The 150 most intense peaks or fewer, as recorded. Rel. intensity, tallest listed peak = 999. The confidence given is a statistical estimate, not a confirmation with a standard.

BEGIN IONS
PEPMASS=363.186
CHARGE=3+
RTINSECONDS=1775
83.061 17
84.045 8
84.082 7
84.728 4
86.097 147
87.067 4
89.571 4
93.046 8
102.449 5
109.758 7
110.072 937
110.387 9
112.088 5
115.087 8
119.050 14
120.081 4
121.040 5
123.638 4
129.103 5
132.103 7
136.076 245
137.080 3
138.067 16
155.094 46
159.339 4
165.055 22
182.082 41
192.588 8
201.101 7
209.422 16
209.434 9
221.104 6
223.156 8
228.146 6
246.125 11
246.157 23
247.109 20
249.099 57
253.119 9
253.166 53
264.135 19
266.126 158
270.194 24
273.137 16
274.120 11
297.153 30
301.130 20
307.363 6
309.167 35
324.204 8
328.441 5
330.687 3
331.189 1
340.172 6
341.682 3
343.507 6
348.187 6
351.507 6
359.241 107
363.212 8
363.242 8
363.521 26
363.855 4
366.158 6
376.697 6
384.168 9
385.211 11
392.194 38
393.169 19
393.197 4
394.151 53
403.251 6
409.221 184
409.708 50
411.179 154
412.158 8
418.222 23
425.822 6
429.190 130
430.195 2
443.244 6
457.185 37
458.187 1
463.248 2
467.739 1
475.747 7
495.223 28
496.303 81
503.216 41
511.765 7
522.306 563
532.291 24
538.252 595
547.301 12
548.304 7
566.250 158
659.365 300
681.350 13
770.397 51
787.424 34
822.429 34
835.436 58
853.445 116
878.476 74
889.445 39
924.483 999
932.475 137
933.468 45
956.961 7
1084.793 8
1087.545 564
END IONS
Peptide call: HQYHIRAY, probability 99%
Share of listed intensity explained: 65%; Species: Homo sapiens; Measured neutral mass: 1086.536 Da; Residues the ladder does not order: none
Peak identities: 182.08: y1; 253.12: y2; 409.22: y3; 522.31: y4; 659.37: y5; 822.43: y6; 475.75: y7++; 266.13: b2; 429.19: b3; 566.25: b4; 340.17: b5++; 835.44: b6; 418.22: b6++; 392.19: y3-NH3; 249.10: b2-NH3; 411.18: b3-H2O; 409.71: b6-NH3++; 889.45: b7-NH3; 538.25: a4; 1087.55: precursor; 228.15: int RA; 270.19: int IR; 273.14: int YH-CO; 301.13: int YH; 84.05: Q-NH3 immonium; 86.10: L/I immonium; 110.07: H immonium; 112.09: R-NH3 immonium; 136.08: Y immonium; 137.08: Y immonium isotope; 393.20: y3-NH3 isotope; 430.20: b3 isotope

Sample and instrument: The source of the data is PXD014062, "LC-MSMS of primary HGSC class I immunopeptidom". Sample: Homo sapiens. Recorded for this sample: material: ovarian tumor tissue; clinical group: high-grade serous ovarian carcinoma; extract: MHC class I immunoprecipitated peptides (W6/32). Protease digestion: not performed. Spectra from Q Exactive HF.